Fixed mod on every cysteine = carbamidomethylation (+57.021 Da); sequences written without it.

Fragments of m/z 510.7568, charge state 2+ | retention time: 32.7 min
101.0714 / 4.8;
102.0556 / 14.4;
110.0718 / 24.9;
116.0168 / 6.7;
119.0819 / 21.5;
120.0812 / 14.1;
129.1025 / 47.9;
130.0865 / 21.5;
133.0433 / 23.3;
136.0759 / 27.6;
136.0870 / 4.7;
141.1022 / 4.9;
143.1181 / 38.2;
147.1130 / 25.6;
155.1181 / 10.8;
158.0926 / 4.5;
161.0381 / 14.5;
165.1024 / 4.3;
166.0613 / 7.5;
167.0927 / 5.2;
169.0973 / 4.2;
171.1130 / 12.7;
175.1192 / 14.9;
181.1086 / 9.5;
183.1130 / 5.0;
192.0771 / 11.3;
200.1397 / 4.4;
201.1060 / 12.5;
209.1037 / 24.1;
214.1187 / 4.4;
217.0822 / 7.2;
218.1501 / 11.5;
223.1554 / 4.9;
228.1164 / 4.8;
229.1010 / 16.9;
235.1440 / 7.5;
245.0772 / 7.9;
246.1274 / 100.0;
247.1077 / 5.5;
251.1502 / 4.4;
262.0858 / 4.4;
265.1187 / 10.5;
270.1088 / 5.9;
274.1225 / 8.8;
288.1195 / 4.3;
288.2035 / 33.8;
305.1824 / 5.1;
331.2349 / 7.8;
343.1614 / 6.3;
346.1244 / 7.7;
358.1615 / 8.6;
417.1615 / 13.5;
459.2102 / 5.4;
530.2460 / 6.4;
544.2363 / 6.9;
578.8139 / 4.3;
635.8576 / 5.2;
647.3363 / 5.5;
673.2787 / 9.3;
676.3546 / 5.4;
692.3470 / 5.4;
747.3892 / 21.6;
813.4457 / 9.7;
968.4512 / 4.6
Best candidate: CIATDELAK
Probability: 99%
Close rivals: none in contention
Mods: only the fixed ones; Molecular formula: C42H73N11O16S; Calculated mass: 1019.4957 Da; Mass error: +3.2 ppm; Matched intensity: 42%; Backbone bonds with an ion: 5 of 8; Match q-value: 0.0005; From protein: Complement factor H (CFH, F7E3H8); Neutral mass: 1019.499 Da; Order taken from the database: C1-I2, T4-E6
Assigned peaks: 147.1130 is y1, 218.1501 is y2, 331.2349 is y3, 676.3546 is y6, 747.3892 is y7, 274.1225 is b2, 129.1025 is y1-H2O, 130.0865 is y1-NH3, 200.1397 is y2-H2O, 133.0433 is a1, 246.1274 is a2, 270.1088 is internal ATD-H2O, 288.1195 is internal ATD, 346.1244 is internal TDE, 358.1615 is internal DEL, 417.1615 is internal ATDE, 459.2102 is internal TDEL, 102.0556 is immonium E

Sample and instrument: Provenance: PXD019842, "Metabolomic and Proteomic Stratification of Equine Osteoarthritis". The biological material was derived from Equus caballus. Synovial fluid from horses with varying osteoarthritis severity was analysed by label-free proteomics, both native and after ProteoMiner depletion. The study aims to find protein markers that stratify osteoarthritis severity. Conditions of this sample: material: synovial fluid; extract: ProteoMiner depleted. Digestion protease: trypsin. The spectra were recorded on Q Exactive.